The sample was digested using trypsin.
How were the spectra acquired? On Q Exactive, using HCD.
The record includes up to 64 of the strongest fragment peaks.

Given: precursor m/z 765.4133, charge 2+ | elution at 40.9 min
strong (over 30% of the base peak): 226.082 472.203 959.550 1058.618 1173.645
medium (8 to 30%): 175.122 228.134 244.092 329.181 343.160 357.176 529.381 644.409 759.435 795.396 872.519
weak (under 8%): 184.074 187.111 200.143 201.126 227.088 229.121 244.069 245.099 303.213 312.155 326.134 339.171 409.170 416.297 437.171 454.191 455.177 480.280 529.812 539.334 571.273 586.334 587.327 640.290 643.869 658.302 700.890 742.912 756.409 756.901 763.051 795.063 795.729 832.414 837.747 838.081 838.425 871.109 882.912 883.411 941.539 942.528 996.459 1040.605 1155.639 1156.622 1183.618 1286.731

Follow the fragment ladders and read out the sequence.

A precursor at m/z 765.4133 with charge 2+ means a neutral mass of 1528.812 Da.

We read the y series from the C-terminus, starting from water plus a proton (19.018):
y2 303.213: +284.195 = a gap that could be K + R
y3 416.297: +113.084 = L/I
y4 529.381: +113.084 = L/I
y5 644.409: +115.028 = D
y6 759.435: +115.026 = D
y7 872.519: +113.084 = L/I
y8 959.550: +87.031 = S
y9 1058.618: +99.068 = V
y10 1173.645: +115.027 = D
y11 1286.731: +113.086 = L/I
The last y ion falls 243.09 short of MH+, which corresponds to a gap that could be D + Q, or E + N, or G + W

b series from the N-terminal end, starting value H+ (1.007):
b2 244.092: +243.085 = a gap that could be D + Q, or E + N, or G + W
b3 357.176: +113.084 = L/I
b4 472.203: +115.027 = D
b5 571.273: +99.070 = V
b6 658.302: +87.029 = S

These steps get as far as <243.085>LDVSLDDLL<284.195>, leaving the gaps open. L is written for L/I.

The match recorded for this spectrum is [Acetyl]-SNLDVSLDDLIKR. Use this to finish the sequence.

243.085 Da is [Acetyl]-SN, whose residues add up to 243.086.
284.195 Da is KR, whose residues add up to 284.196.
Total: 1528.810 Da calculated, 1528.812 Da from the precursor.

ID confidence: confident, 99%
Matched peaks: 226.082 is b2-H2O | 228.134 is internal-NL | 244.092 is b2 | 303.213 is y2 | 329.181 is a3 | 343.160 is internal-NLD | 357.176 is b3 | 416.297 is y3 | 454.191 is b4-H2O | 455.177 is b4-NH3 | 472.203 is b4 | 480.280 is y8²⁺ | 529.381 is y4 | 529.812 is y9²⁺ | 571.273 is b5 | 587.327 is y10²⁺ | 640.290 is b6-H2O | 643.869 is y11²⁺ | 644.409 is y5 | 658.302 is b6 | 700.890 is y12²⁺ | 756.409 is precursor-H2O²⁺ | 756.901 is precursor-NH3²⁺ | 759.435 is y6 | 872.519 is y7 | 941.539 is y8-H2O | 942.528 is y8-NH3 | 959.550 is y8 | 1040.605 is y9-H2O | 1058.618 is y9 | 1155.639 is y10-H2O | 1156.622 is y10-NH3 | 1173.645 is y10 | 1286.731 is y11